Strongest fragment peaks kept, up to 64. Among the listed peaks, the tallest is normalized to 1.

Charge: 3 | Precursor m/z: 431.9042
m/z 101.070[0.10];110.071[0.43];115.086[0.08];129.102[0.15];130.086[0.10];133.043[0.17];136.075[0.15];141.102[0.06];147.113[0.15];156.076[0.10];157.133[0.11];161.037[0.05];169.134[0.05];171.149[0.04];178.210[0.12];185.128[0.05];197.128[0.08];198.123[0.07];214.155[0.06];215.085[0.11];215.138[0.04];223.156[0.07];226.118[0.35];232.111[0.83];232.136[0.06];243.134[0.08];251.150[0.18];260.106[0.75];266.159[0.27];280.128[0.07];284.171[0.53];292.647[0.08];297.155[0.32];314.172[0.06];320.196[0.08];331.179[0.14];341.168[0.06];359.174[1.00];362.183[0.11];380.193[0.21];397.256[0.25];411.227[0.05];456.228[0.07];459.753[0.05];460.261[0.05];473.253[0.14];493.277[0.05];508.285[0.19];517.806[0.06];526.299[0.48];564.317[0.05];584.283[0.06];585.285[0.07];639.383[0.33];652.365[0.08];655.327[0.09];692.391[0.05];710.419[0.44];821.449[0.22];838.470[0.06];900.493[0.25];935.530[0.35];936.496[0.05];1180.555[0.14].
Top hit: C[+57.0215]VVPQAIELHK
Confidence: confident
Alternatives: none
PTMs: carbamidomethylation on C1 | Calculated mass: 1292.6911 Da | Mass error: -0.2 ppm | Explained intensity: 84% | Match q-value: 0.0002 | Precursor neutral mass: 1292.691 Da | Residues the ladder does not order: C1-V2
Labelled peaks:
- immonium Q, 101.070
- immonium H, 110.071
- y1-H2O, 129.102
- y1-NH3, 130.086
- a1, 133.043
- y1, 147.113
- int AI-CO, 157.133
- int VP-CO, 169.134
- int AI, 185.128
- int VP, 197.128
- int PQ-CO, 198.123
- int IE-CO, 215.138
- int LH-CO, 223.156
- int PQ, 226.118
- a2, 232.111
- int IE, 243.134
- int LH, 251.150
- b2, 260.106
- y2-H2O, 266.159
- y2, 284.171
- int PQA, 297.155
- int AIE, 314.172
- y5++, 320.196
- a3, 331.179
- b3-H2O, 341.168
- b3, 359.174
- int ELH-H2O, 362.183
- int ELH, 380.193
- y3, 397.256
- y7-NH3++, 411.227
- b4, 456.228
- y8-NH3++, 459.753
- int IELH, 493.277
- y4-H2O, 508.285
- y9++, 517.806
- y4, 526.299
- b5, 584.283
- y5, 639.383
- int PQAIEL, 652.365
- b6, 655.327
- y6, 710.419
- y7-NH3, 821.449
- y7, 838.470
- y8, 935.530

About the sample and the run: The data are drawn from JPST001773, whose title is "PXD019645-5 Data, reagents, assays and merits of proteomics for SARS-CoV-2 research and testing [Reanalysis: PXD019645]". Deep-scale proteomes of cell line models used in SARS-CoV-2 research (Calu-3, Caco-2, ACE2-transfected A549, Vero E6) and proteome changes upon viral infection of Vero E6 cells, reanalysed here. Protein cleavage by trypsin. Instrument: Orbitrap Fusion Lumos.